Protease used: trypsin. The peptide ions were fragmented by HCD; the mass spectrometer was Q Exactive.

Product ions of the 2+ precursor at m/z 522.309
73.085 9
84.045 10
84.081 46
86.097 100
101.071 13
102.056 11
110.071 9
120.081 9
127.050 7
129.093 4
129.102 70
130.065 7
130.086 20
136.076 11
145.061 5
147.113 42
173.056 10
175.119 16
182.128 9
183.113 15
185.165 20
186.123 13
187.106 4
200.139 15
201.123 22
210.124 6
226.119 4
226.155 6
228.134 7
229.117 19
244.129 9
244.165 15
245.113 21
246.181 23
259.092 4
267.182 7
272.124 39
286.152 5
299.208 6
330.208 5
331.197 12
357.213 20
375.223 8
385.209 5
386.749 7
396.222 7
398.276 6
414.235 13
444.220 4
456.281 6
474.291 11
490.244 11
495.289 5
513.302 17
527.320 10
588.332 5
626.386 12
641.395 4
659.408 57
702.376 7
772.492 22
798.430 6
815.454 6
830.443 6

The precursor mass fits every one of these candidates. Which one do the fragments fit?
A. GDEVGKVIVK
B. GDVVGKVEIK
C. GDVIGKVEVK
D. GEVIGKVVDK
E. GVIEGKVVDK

Result: C, GDVIGKVEVK. Looking at matched b and y ions, we get 4 for A, 5 for B, 12 for C, 1 for D and 1 for E.

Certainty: 99%
Interpreted peaks:
m/z 147.113: y1
m/z 246.181: y2
m/z 375.223: y3
m/z 474.291: y4
m/z 659.408: y6
m/z 330.208: y6++
m/z 772.492: y7
m/z 386.749: y7++
m/z 173.056: b2
m/z 272.124: b3
m/z 385.209: b4
m/z 798.430: b8
m/z 129.102: y1-H2O
m/z 130.086: y1-NH3
m/z 357.213: y3-H2O
m/z 456.281: y4-H2O
m/z 641.395: y6-H2O
m/z 145.061: a2
m/z 244.129: a3
m/z 513.302: p-H2O++
m/z 186.123: int(GK)
m/z 201.123: int(VE-CO)
m/z 229.117: int(VE)
m/z 299.208: int(IGK)
m/z 398.276: int(VIGK)
m/z 414.235: int(GKVE)
m/z 84.045: immonium E-H2O
m/z 84.081: immonium K-NH3
m/z 86.097: immonium L/I
m/z 102.056: immonium E